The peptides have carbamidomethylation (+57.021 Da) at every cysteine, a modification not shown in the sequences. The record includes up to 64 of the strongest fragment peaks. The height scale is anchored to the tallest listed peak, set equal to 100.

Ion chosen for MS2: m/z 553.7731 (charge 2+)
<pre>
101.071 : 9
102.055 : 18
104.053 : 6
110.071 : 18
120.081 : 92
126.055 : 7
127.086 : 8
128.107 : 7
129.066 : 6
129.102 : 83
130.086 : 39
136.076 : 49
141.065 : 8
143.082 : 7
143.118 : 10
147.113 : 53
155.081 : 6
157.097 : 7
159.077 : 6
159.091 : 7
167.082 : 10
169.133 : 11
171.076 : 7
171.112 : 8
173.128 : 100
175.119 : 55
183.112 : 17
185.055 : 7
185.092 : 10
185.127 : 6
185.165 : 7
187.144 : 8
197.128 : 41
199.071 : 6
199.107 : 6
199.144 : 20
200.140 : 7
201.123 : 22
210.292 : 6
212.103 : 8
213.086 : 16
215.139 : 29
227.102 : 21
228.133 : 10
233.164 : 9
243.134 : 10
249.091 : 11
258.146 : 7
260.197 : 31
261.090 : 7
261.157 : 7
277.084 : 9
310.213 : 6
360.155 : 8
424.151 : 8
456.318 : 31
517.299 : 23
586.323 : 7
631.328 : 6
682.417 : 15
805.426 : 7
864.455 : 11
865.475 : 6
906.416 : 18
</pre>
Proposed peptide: SLGEMEEALK (fairly confident)
Mods: none
Calculated monoisotopic mass: 1105.5325 Da
Precursor mass error: -0.8 ppm
Residues whose order the peaks leave open: S1-L2, E4-A8
Peak annotations:
y1 +K: 147.11
y2 +L: 260.20
y8: 906.42
b2 +SL: 201.12
b3 +G: 258.15
y1-18: 129.10
y1-17: 130.09
b2-18: 183.11
a2: 173.13
immonium E: 102.06
immonium M: 104.05

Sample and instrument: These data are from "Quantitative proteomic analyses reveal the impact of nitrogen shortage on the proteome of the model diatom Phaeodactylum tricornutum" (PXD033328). Taxon: Phaeodactylum tricornutum. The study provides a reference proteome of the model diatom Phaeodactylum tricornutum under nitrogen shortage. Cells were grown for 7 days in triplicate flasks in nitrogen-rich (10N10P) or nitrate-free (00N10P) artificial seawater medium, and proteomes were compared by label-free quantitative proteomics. 20 µg protein stacked in NuPAGE gel, in-gel trypsin digestion, tip-based strong cation exchange into 4 fractions, C18 desalting; nanoLC (Reprosil C18, 140 min gradient) on Q Exactive HF, data-dependent MS/MS. Experimental condition: strain: Pt1 CCMP2561; material: cells; time: 7 days. Cleaved with trypsin. These are HCD spectra acquired on Q Exactive HF.